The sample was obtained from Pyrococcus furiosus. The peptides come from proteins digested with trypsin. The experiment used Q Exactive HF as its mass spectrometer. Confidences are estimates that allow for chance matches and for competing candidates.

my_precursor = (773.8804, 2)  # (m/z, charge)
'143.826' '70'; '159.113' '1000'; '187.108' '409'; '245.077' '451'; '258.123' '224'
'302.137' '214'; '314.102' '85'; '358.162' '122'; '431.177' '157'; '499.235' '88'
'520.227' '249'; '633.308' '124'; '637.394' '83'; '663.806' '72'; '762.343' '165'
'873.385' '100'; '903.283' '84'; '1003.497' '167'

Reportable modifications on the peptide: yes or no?
No, nothing to report.

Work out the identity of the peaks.
y4 = 520.227, y5 = 633.308, y6 = 762.343, y8 = 1003.497, b2 = 187.108, b3 = 302.137, b4 = 431.177, y7-NH3 = 873.385, a2 = 159.113, internal DE = 245.077, internal DEL = 358.162

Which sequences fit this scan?
SVDELLQELDEEK (confidence 99%)

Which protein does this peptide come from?
DNA double-strand break repair nuclease NurA (nurA, Q8U1N8), residues 244 to 256 (other genes whose proteins hold it: 1).

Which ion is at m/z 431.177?
m/z 431.177 is identified as b4, representing the first 4 residues (SVDE), charge 1+.

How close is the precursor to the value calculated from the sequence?
m/z calculated: 773.8778. Resulting error: +3.4 ppm.

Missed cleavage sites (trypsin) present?
Zero.